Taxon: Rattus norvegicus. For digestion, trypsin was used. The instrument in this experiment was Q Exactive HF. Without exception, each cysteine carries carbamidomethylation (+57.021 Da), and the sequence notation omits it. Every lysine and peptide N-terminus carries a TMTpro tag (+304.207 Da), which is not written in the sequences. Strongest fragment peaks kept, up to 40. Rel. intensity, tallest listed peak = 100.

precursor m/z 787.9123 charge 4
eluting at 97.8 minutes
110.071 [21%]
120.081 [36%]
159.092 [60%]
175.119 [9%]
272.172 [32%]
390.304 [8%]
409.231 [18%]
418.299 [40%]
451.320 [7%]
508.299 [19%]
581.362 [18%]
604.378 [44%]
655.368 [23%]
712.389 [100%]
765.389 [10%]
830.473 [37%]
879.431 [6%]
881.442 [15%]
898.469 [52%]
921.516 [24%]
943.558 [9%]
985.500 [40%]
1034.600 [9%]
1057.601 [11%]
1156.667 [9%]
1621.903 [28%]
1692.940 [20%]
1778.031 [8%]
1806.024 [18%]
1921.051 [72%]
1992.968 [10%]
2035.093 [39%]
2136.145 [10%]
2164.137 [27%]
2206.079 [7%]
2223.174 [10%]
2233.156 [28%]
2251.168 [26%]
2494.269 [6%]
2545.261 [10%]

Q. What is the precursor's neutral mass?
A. By the relation M = (m/z − 1.00728) × 4, M is 3147.620 Da.

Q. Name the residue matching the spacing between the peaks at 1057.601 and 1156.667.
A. Observed 99.066, residue mass 99.068, matched to valine (V).

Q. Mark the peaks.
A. 175.119: y1 +R; 272.172: y2 +P; 409.231: y3 +H; 508.299: y4 +V; 655.368: y5 +F; 712.389: y6 +G; 898.469: y7 +W; 985.500: y8 +S; 1992.968: y17; 2206.079: y19 +NV; 2545.261: y22 +PEI; 418.299: b1 +I; 604.378: b2 +W; 830.473: b4 +PE; 943.558: b5 +I; 1057.601: b6 +N; 1156.667: b7 +V; 1621.903: b11; 1692.940: b12 +A; 1806.024: b13 +L; 1921.051: b14 +D; 2035.093: b15 +N; 2164.137: b16 +E; 2251.168: b17 +S; 2494.269: b19 +WG; 881.442: y7-NH3; 2233.156: b17-H2O; 390.304: a1; 1778.031: a13; 2136.145: a16; 2223.174: a17; 110.071: imm(H); 120.081: imm(F); 159.092: imm(W)

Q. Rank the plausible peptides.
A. IWPEINVPRPDALDNESWGFVHPR
P(correct): 99%

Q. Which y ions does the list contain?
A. y1, y2, y3, y4, y5, y6, y7, y8, y17, y19 and y22.

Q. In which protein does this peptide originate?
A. Fam134c protein (Retreg3, B2GV94), residues 110 to 133; the same sequence is also encoded elsewhere (other genes: 1).

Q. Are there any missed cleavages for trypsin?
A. No site was missed.

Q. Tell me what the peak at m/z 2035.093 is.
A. mz=2035.093; ion=b15; description=the first 15 residues (IWPEINVPRPDALDN), charge 1+